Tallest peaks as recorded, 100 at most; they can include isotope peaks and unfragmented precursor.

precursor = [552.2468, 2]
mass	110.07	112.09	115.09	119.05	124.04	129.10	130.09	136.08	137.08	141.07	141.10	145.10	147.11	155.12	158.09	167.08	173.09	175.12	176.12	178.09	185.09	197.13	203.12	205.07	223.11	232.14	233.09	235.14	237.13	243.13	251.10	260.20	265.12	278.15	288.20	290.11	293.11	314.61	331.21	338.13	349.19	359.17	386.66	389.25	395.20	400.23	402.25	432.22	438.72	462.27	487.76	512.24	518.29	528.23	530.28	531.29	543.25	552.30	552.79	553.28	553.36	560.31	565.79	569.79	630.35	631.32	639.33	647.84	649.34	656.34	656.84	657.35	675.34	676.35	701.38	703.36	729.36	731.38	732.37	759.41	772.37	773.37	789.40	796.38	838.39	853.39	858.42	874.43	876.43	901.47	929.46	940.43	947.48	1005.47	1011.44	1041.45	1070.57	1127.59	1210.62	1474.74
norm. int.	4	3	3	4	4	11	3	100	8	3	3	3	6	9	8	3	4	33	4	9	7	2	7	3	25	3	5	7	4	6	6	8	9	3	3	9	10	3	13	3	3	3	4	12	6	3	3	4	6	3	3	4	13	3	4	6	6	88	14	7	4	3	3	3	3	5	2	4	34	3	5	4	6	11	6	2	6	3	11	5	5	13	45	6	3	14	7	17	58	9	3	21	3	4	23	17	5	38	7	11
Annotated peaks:
y1 175.12
y2 288.20
y3 389.25
y4 518.29
y5 649.34
y6 796.38
y7 853.39
y8 940.43
b2 251.10
y1-NH3 158.09
y6-CH4SO 732.37
y7-CH4SO 789.40
y8-CH4SO 876.43
b2-H2O 233.09
b3-H2O 290.11
a2 223.11
parent-H2O(2+) 543.25
imm R-NH3 112.09
imm Y 136.08
imm Y iso1 137.08
y1 iso1 176.12
Candidates:
* YSGM(ox)METIR 98%
Mods: oxidation on M4
Mass error: +0.3 ppm
Matched intensity: 43%
Bond coverage: 8 of 8
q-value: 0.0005
Neutral mass: 1102.479 Da
Order taken from the database: none

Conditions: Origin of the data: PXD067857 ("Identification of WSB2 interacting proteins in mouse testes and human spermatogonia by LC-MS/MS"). Species in the dataset: Homo sapiens and Mus musculus. Conditions of this sample: material: testis lysate; treatment: anti-WSB2 pull-down. Protease for the digest: trypsin. Mass spectrometer used: Orbitrap Fusion Lumos. Fragment peaks have been charge-reduced to 1+ wherever their charge could be determined.